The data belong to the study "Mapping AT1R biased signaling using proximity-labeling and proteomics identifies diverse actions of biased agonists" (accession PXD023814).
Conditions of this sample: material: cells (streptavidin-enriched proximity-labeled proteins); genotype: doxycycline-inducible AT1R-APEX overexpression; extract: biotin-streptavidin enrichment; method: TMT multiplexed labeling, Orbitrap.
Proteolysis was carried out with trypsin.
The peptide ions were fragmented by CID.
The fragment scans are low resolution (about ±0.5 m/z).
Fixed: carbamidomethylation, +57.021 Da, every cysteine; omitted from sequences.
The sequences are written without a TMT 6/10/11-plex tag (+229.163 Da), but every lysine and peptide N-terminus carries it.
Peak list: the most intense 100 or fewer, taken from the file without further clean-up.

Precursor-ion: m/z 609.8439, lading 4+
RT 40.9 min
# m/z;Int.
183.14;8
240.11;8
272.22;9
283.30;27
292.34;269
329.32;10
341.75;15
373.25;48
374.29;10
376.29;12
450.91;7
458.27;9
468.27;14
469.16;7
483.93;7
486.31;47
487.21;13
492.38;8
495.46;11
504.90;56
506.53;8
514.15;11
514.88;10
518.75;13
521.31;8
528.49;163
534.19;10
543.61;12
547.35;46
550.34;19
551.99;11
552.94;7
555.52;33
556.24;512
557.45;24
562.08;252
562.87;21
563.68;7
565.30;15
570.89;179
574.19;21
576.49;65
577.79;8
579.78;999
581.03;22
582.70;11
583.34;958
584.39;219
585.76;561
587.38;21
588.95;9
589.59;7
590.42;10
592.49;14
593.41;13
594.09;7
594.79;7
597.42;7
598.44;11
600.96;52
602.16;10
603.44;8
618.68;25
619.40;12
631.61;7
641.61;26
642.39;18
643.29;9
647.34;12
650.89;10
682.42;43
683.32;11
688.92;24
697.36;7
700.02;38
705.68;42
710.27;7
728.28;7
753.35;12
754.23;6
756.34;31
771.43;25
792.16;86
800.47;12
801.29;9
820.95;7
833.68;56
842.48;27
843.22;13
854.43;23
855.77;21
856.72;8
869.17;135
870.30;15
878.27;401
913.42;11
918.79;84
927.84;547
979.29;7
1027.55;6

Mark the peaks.
292.34 -> y5(2+), 373.25 -> y3, 374.29 -> y3 13C, 486.31 -> y4, 487.21 -> y4 13C, 528.49 -> b12(3+), 556.24 -> y15(3+), 562.08 -> b13(3+), 583.34 -> y5, 584.39 -> y5 13C, 585.76 -> b14(3+), 682.42 -> y6, 683.32 -> y6 13C, 700.02 -> b10(2+), 705.68 -> y13(2+), 756.34 -> b11(2+), 771.43 -> b5, 792.16 -> b12(2+), 842.48 -> b13(2+), 854.43 -> y8, 869.17 -> b14-H2O(2+), 878.27 -> b14(2+), 918.79 -> b15-H2O(2+), 927.84 -> b15(2+)

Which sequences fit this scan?
DLLAEQQPHHLATAVPLTPR
Match confidence: 99%
Other possibilities: none

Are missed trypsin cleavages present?
Zero missed sites.